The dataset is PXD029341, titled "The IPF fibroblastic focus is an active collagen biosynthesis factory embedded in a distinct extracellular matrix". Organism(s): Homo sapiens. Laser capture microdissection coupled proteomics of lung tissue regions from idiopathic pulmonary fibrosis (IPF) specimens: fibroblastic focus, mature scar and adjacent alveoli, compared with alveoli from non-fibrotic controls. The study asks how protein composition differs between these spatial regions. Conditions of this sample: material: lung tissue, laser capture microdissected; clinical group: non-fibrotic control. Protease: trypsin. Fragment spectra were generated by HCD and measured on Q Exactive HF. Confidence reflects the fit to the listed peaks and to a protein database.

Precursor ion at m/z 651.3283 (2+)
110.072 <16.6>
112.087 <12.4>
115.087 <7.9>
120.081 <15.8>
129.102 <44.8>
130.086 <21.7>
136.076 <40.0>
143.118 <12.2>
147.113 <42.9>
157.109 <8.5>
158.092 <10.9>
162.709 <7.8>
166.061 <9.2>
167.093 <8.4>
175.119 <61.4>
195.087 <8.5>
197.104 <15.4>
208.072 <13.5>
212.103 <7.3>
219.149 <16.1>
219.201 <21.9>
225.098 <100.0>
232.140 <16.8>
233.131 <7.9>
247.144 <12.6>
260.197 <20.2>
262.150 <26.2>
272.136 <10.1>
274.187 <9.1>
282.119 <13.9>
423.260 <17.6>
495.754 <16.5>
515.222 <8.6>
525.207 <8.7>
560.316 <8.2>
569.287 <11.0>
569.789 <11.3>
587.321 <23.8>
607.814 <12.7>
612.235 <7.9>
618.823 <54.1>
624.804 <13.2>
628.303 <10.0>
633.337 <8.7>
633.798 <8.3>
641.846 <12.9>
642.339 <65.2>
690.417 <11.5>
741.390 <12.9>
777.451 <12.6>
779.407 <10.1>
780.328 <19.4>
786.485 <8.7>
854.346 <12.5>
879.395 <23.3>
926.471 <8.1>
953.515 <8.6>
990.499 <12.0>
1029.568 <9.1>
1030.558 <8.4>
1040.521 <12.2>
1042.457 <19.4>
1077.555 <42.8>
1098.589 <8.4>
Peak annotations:
110.072: imm H
129.102: y(1)-H2O
130.086: y(1)-NH3
136.076: imm Y
147.113: y(1)
197.104: a(2)
225.098: b(2)
260.197: y(2)
282.119: b(3)
423.260: y(3)
525.207: b(5)
607.814: y(11)^2+
612.235: b(6)
690.417: y(6)
777.451: y(7)
780.328: b(8)
879.395: b(9)
1042.457: b(10)
1077.555: y(10)
Candidate peptides: {"SHGQDSPAVYLK": "firm, 99%"}
Modified residues: none; Formula: C57H88N16O19; Error: +0.7 ppm; Bond coverage: 9 of 11; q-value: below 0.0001; Source protein: Thyroglobulin (TG, P01266); Protein's organism: Homo sapiens